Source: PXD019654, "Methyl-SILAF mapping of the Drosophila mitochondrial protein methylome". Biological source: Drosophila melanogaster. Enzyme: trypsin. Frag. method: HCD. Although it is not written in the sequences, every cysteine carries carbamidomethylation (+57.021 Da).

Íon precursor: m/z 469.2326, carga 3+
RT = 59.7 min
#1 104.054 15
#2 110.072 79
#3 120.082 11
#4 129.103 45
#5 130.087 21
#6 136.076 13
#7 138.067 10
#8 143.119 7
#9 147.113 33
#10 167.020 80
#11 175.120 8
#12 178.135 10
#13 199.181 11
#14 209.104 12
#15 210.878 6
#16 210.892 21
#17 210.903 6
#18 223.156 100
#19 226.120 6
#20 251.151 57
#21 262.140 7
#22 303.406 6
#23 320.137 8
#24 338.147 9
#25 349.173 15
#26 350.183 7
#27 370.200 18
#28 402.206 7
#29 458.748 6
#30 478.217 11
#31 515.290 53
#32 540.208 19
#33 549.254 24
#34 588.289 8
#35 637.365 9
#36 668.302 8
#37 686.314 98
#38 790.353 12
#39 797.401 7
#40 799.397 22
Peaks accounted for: y1 +K (147.113); y5 (637.365); y1-H2O (129.103); y1-NH3 (130.087); immonium M (104.054); immonium H (110.072); immonium F (120.082)
Candidate sequences:
- MDKEGAHEIFTK 0.60
- anything else 0.40
Measured neutral mass: 1404.676 Da